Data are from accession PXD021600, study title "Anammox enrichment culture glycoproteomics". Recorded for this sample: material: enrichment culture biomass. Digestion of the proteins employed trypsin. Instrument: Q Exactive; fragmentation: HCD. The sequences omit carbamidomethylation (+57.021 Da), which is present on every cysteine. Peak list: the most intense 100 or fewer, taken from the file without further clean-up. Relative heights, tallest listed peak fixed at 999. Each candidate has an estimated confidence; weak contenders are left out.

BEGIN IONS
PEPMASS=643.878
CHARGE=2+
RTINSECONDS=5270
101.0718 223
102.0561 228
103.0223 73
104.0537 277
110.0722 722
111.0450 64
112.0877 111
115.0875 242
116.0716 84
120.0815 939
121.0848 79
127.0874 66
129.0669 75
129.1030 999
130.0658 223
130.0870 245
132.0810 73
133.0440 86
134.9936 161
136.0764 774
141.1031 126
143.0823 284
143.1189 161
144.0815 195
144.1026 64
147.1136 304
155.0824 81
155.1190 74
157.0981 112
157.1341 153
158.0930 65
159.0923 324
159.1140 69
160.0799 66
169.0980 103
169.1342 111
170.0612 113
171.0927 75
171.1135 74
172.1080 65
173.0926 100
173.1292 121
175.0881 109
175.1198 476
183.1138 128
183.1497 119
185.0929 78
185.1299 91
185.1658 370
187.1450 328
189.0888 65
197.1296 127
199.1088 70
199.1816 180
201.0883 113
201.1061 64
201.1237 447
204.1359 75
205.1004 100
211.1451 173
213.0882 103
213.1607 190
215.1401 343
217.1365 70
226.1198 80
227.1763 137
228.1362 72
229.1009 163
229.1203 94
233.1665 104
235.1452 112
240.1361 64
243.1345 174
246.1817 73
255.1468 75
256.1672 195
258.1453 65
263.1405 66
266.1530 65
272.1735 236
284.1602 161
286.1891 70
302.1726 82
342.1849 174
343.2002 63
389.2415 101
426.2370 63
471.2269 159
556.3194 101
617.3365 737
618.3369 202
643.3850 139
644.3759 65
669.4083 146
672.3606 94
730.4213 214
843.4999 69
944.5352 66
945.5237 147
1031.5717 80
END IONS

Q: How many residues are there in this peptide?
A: 12 amino acid residues.

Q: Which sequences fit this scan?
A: AALSTIIPMLEK
Assignment confidence: 99%

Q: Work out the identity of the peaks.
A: 102.0561 imm. E, 104.0537 imm. M, 115.0875 a2, 129.1030 y1-H2O, 130.0870 y1-NH3, 143.0823 b2, 147.1136 y1, 256.1672 b3, 258.1453 y2-H2O, 343.2002 b4, 389.2415 y3, 426.2370 b5-H2O, 617.3365 y5, 618.3369 y5 iso1, 730.4213 y6, 843.4999 y7

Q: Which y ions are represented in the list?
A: y1, y3, y5, y6 and y7.

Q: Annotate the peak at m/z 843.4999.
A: The ion y7 gives the peak at m/z 843.4999; it corresponds to the last 7 residues (IIPMLEK), charge 1+.